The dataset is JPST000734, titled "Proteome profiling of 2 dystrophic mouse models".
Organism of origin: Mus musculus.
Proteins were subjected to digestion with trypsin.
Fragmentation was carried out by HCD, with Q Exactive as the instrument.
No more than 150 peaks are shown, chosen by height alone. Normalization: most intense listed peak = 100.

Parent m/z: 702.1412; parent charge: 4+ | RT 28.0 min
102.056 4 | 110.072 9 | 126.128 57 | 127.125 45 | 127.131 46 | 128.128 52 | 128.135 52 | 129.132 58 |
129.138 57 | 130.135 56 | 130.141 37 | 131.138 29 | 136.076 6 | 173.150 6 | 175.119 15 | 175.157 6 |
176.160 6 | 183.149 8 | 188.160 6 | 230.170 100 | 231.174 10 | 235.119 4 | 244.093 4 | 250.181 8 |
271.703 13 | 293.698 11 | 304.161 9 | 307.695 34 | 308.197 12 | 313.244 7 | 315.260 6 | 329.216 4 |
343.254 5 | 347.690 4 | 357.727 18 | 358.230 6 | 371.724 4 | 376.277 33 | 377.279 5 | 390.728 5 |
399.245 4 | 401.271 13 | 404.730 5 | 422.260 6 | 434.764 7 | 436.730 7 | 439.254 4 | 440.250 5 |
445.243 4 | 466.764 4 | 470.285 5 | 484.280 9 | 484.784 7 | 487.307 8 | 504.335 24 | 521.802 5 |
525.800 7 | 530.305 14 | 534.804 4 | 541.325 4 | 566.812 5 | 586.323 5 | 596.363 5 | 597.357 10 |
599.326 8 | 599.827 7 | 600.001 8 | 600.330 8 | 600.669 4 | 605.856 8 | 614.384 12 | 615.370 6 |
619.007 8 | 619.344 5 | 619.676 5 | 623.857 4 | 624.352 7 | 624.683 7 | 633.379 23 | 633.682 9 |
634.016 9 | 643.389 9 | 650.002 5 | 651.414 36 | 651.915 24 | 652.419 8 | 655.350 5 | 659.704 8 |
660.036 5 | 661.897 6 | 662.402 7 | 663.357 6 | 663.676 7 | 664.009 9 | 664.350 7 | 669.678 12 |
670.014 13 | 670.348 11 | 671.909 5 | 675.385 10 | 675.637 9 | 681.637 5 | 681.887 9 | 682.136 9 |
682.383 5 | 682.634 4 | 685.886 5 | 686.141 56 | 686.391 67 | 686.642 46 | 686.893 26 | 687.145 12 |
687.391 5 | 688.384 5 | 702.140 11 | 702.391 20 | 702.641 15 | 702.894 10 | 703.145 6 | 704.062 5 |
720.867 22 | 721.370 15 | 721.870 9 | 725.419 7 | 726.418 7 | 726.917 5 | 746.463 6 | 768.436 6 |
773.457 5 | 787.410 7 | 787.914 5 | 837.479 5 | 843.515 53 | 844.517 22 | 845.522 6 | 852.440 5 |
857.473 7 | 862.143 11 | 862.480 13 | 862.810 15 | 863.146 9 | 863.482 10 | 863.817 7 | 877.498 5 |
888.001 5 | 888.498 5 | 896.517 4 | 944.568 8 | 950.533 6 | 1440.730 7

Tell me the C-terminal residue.
The residue is lysine (K).

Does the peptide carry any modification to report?
Reportable modification: yes; a TMT 6/10/11-plex tag on the N-terminus, oxidation on M5, a TMT 6/10/11-plex tag on K12, deamidation on Q16 and a TMT 6/10/11-plex tag on K18.

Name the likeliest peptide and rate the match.
[TMT6plex]-IRDQM[Oxidation]AATEQDK[TMT6plex]TPLQ[Deamidated]QK[TMT6plex]
Chance of being right: 99%

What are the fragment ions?
230.170 -> intact tag, 686.391 -> precursor-CH4SO^4 M+1, 129.132 -> reporter ion, 126.128 -> reporter ion, 129.138 -> reporter ion, 130.135 -> reporter ion, 686.141 -> precursor-CH4SO^4, 843.515 -> y5, 128.128 -> reporter ion, 128.135 -> reporter ion, 127.131 -> reporter ion, 686.642 -> precursor-CH4SO^4 M+2, 127.125 -> reporter ion, 130.141 -> reporter ion, 651.414 -> y7^2, 307.695 -> b3^2, 376.277 -> y1, 131.138 -> reporter ion, 686.893 -> precursor-CH4SO^4 M+3, 504.335 -> y2, 651.915 -> y7^2 M+1, 633.379 -> y3, 844.517 -> y5 M+1, 702.391 -> precursor^4 M+1, 702.641 -> precursor^4 M+2, 308.197 -> b3^2 M+1, 614.384 -> b3, 702.140 -> precursor^4, 597.357 -> b3-NH3, 702.894 -> precursor^4 M+3, 231.174 -> intact tag M+1, 944.568 -> y6, 250.181 -> b2^2, 487.307 -> y2-NH3, 652.419 -> y7^2 M+2, 725.419 -> b4-NH3, 436.730 -> b5-NH3^2, 1440.730 -> b11-CH4SO, 615.370 -> y3-H2O, 315.260 -> a1, 845.522 -> y5 M+2, 422.260 -> y5^2, 746.463 -> y4, 950.533 -> y13-NH3^2, 377.279 -> y1 M+1, 837.479 -> y10^2, 343.254 -> b1, 888.498 -> y11^2 M+1, 888.001 -> y11^2, 896.517 -> b6-CH4SO, 371.724 -> b4^2, 445.243 -> b5^2, 102.056 -> imm(E)

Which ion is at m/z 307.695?
m/z 307.695 is assigned as b3^2, that is, the first 3 residues (IRD), charge 2+.

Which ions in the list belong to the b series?
b1, b2, b3, b4 and b5.

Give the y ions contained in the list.
y1, y2, y3, y4, y5, y6, y7, y10 and y11.

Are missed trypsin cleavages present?
2 in total, after R2 and K12.